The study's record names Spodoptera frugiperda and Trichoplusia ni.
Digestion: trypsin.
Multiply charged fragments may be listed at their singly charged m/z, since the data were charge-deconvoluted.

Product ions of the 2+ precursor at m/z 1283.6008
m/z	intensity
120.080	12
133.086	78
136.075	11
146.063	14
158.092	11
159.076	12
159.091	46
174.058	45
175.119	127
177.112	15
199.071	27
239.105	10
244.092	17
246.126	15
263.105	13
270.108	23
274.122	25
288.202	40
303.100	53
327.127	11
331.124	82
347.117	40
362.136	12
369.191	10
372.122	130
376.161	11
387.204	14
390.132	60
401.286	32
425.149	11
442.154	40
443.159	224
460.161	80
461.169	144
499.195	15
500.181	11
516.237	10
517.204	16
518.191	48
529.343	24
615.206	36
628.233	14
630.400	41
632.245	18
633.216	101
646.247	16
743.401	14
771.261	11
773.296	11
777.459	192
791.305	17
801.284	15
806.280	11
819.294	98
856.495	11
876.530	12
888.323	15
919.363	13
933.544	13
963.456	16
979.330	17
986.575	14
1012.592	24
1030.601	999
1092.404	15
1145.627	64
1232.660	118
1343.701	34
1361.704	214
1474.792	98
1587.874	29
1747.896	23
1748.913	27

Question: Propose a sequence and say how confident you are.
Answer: [+42.0106]-MESAGDWC[+57.0215]LIESDPGVFTQLIR (0.99)

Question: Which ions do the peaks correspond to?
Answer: immonium F at 120.080, a1 at 146.063, y1-NH3 at 158.092, SA internal at 159.076, immonium W at 159.091, b1 at 174.058, y1 at 175.119, AGD internal at 244.092, C[+57.0215]L-CO internal at 246.126, DPG internal at 270.108, C[+57.0215]L internal at 274.122, y2 at 288.202, b2 at 303.100, SAGD internal at 331.124, WC[+57.0215] internal at 347.117, a3 at 362.136, b3-H2O at 372.122, C[+57.0215]LI internal at 387.204, b3 at 390.132, y3 at 401.286, b4-H2O at 443.159, b4 at 461.169, b5-H2O at 500.181, b5 at 518.191, y4 at 529.343, b6-H2O at 615.206, b6 at 633.216, y6 at 777.459, a7 at 791.305, b7-H2O at 801.284, b7 at 819.294, y7 at 876.530, y8 at 933.544, b8 at 979.330, y9-H2O at 1012.592, y9 at 1030.601, b9 at 1092.404, y10 at 1145.627, y11 at 1232.660, y12-H2O at 1343.701, y12 at 1361.704, y13 at 1474.792, y14 at 1587.874, y15 at 1747.896, y15 isotope at 1748.913

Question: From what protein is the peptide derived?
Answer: Ubiquitin carboxyl-terminal hydrolase (SFRICE_002402, A0A2H1VAA4, Spodoptera frugiperda), residues 1 to 22 (other genes whose proteins hold it: 1).

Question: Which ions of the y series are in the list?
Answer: y1, y2, y3, y4, y6, y7, y8, y9, y10, y11, y12, y13, y14 and y15.